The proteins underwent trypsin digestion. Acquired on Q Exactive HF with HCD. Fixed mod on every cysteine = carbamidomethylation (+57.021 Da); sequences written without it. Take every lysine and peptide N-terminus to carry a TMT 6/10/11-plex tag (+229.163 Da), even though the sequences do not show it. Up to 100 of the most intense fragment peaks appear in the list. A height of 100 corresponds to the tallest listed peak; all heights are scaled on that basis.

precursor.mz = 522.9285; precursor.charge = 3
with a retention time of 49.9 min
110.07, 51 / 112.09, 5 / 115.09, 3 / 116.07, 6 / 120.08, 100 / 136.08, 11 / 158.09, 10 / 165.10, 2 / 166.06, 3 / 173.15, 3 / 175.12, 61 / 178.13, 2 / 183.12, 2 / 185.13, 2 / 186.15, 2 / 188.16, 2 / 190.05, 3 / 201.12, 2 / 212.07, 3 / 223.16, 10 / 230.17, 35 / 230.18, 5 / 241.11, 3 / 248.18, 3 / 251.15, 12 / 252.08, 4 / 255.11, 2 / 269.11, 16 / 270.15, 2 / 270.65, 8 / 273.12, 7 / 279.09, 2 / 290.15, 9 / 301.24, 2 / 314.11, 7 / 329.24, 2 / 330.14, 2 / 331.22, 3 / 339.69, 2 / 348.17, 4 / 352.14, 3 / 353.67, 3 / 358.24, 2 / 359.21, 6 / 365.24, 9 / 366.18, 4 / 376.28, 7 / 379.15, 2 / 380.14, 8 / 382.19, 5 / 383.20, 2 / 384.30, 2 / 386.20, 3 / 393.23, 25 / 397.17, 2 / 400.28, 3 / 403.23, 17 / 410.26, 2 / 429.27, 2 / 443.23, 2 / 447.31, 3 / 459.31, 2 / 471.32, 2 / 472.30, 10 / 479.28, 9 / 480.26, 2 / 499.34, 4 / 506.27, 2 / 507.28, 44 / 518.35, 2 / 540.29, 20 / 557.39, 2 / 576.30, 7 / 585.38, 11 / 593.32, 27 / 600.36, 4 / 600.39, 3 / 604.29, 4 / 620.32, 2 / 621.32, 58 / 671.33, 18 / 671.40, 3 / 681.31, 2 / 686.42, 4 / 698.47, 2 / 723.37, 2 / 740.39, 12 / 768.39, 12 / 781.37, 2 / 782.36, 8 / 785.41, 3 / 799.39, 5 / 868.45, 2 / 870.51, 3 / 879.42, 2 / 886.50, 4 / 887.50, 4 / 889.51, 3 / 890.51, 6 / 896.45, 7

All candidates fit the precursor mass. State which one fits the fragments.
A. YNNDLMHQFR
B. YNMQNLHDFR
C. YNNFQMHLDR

C; YNNFQMHLDR.

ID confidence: 0.99
Assigned peaks: immonium H 110.07 | immonium R-NH3 112.09 | immonium F 120.08 | immonium Y 136.08 | y1-NH3 158.09 | y1 175.12 | HL-CO internal 223.16 | whole tag 230.17 | MH-CO internal 241.11 | HL internal 251.15 | MH internal 269.11 | y4++ 270.65 | y2-NH3 273.12 | y2 290.15 | a1 365.24 | HLD internal 366.18 | MHL internal 382.19 | y3-NH3 386.20 | b1 393.23 | QMH internal 397.17 | y3 403.23 | a2 479.28 | b2 507.28 | y4 540.29 | a3 593.32 | b3-NH3 604.29 | b3 621.32 | y5 671.33 | a4 740.39 | b4 768.39 | y6-H2O 781.37 | y6-NH3 782.36 | y6 799.39 | a5 868.45 | b5-NH3 879.42 | b5 896.45